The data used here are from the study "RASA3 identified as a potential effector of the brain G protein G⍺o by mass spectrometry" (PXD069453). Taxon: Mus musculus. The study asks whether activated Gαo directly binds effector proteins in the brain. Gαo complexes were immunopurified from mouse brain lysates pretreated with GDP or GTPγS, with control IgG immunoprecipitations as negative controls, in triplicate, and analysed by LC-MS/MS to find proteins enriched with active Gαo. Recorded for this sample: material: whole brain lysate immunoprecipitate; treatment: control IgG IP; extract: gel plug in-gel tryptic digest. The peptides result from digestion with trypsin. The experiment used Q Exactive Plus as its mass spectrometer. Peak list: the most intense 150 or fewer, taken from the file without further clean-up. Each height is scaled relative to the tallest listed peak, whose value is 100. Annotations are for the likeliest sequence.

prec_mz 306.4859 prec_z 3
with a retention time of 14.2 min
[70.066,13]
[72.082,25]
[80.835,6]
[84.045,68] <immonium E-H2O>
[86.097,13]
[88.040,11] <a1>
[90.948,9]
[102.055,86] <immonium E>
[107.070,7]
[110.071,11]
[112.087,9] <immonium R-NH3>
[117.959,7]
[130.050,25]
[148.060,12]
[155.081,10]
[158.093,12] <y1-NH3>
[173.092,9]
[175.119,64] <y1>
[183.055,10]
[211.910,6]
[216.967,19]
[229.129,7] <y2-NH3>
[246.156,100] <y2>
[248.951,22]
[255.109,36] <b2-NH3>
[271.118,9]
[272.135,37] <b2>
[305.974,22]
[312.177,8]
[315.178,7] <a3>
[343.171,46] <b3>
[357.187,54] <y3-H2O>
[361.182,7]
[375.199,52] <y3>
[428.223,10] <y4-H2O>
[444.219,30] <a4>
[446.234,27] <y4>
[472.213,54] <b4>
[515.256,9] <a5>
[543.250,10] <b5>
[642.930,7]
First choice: DRAEAEAR
Confidence: 99%
Modified residues: none | Calculated monoisotopic mass: 916.4363 Da | Precursor mass error: -0.4 ppm | Share of listed intensity explained: 74% | Bond coverage: 6 of 7 | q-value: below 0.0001 | Observed mass: 916.436 Da | Order taken from the database: D1-R2